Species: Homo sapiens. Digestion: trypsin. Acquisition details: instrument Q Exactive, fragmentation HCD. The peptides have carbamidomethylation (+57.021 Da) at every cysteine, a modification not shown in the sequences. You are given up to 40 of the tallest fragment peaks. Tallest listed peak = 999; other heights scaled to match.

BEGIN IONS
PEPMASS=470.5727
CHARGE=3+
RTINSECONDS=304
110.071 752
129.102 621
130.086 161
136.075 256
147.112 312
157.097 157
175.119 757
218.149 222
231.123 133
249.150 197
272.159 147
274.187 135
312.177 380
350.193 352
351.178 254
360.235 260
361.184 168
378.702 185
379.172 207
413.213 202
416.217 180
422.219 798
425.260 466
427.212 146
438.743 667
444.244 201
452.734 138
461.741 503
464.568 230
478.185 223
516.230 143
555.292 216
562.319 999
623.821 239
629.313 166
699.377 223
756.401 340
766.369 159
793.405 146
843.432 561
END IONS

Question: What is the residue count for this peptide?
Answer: The peptide has 11 residues.

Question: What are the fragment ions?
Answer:
imm. H: 110.071
imm. Y: 136.075
y1: 175.119
y4(2+): 249.150
y3: 360.235
y10(3+): 416.217
parent-H2O(3+): 464.568
y9(2+): 555.292
y10(2+): 623.821

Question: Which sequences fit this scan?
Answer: YHRPEETHKGR - 99%